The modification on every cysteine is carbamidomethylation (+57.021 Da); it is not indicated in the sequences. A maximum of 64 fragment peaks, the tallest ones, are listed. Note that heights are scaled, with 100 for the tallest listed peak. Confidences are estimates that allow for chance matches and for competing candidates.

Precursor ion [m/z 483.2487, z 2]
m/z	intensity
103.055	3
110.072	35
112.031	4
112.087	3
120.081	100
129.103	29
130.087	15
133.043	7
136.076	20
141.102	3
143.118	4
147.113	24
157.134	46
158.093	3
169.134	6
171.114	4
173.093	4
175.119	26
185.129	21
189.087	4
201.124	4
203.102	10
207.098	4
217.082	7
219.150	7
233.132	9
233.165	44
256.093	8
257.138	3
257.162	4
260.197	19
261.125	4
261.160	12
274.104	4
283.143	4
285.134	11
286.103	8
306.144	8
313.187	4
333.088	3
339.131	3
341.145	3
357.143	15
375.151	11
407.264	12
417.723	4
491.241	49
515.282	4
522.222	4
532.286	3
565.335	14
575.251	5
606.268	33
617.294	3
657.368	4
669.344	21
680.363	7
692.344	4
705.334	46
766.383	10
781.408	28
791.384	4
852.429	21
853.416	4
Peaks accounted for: 175.119 -> y1 +R, 491.241 -> y4 +GCV, 606.268 -> y5 +D, 705.334 -> y6 +V, 261.160 -> b2 +LF, 532.286 -> b5 +VDG, 791.384 -> b7 +CV, 158.093 -> y1-NH3, 257.162 -> y2-NH3, 233.165 -> a2, 333.088 -> internal DGC, 112.087 -> imm R-NH3, 120.081 -> imm F, 133.043 -> imm C(cam)
Leading candidate: LFVDGCVR
Est. probability: 0.98
Molecular formula: C42H68N12O12S; Calculated mass: 964.4800 Da; Explained intensity: 40%; Cleavages seen: 5 of 7; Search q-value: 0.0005; From protein: Patatin (TPE_2319, S6A1M4); Residues the ladder does not order: L1-F2, C6-V7
Likely co-fragmented peptide: LATDSAFLK (2+), giving 147.113 -> y1, 185.129 -> b2, 260.197 -> y2, 407.264 -> y3, 565.335 -> y5, 680.363 -> y6, 781.408 -> y7

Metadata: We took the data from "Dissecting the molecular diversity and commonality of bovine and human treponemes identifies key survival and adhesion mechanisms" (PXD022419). Protease: trypsin. The spectra were recorded on Q Exactive.